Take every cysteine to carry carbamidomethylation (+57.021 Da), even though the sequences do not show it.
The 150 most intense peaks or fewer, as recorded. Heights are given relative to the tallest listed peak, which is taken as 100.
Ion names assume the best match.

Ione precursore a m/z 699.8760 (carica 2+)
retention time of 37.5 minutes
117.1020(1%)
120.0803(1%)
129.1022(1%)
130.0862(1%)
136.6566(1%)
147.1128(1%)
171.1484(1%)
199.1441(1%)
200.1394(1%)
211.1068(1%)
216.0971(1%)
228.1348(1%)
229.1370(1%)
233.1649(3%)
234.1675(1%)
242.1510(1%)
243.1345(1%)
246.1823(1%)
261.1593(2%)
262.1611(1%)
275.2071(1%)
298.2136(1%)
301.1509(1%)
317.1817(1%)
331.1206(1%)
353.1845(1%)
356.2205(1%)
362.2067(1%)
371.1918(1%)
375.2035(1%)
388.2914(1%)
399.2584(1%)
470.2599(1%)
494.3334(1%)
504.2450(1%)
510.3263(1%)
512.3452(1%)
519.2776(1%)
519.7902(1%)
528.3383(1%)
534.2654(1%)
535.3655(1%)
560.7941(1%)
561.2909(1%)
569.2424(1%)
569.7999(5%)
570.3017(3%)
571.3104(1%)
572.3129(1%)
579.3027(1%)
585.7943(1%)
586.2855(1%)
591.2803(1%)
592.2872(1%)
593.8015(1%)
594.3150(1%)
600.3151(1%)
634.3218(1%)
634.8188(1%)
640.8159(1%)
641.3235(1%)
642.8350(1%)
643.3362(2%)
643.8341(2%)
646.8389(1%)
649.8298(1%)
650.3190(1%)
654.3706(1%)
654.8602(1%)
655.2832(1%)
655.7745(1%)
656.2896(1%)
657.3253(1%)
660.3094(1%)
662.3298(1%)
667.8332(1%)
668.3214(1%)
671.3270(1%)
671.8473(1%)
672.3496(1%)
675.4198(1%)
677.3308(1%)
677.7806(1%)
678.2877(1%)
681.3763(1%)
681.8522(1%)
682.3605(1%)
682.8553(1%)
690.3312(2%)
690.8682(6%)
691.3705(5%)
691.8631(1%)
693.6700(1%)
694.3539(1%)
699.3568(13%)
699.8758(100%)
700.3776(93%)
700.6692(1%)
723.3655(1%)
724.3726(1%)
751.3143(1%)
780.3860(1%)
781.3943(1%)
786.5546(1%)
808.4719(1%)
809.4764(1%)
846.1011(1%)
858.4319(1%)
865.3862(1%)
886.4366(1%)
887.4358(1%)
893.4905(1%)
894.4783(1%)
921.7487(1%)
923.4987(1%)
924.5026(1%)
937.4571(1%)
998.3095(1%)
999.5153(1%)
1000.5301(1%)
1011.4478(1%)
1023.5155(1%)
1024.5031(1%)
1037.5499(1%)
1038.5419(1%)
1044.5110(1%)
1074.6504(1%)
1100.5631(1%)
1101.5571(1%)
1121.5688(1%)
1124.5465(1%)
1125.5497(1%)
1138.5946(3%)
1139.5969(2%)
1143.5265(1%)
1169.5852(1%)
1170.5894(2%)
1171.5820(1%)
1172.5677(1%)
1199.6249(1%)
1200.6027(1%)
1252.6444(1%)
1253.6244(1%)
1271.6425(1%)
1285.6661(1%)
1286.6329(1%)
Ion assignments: 147.1128 [y1 +K], 275.2071 [y2 +K], 388.2914 [y3 +L], 535.3655 [y4 +F], 808.4719 [y6 +CI], 923.4987 [y7 +D], 1037.5499 [y8 +N], 519.2776 [y8++], 1138.5946 [y9 +T], 569.7999 [y9++], 1285.6661 [y10 +F], 643.3362 [y10++], 261.1593 [b2 +LF], 362.2067 [b3 +T], 591.2803 [b5 +ND], 751.3143 [b6 +C], 1011.4478 [b8 +IF], 1124.5465 [b9 +L], 1252.6444 [b10 +K], 129.1022 [y1-H2O], 130.0862 [y1-NH3], 1121.5688 [y9-NH3], 560.7941 [y9-H2O++], 634.3218 [y10-H2O++], 233.1649 [a2], 690.8682 [prec-H2O++], 699.8758 [prec++], 216.0971 [int(TN)], 120.0803 [F immonium], 234.1675 [a2 M+1], 262.1611 [b2 M+1], 561.2909 [y9-H2O++ M+1], 570.3017 [y9++ M+1], 592.2872 [b5 M+1], 634.8188 [y10-H2O++ M+1], 643.8341 [y10++ M+1], 691.3705 [prec-H2O++ M+1], 700.3776 [prec++ M+1], 809.4764 [y6 M+1], 924.5026 [y7 M+1], 1125.5497 [b9 M+1], 1139.5969 [y9 M+1]
Call: LFTNDCIFLKK
Confidence: 99%
PTMs: only the fixed ones
Molecular formula: C65H103N15O17S
Observed mass: 1397.737 Da
Stretches of unproven order: none

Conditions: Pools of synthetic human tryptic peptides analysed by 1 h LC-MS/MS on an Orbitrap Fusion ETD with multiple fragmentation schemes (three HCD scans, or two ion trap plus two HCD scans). Conditions of this sample: run type: standard. The fragmentation method was HCD. Sample: chemically synthesised peptides.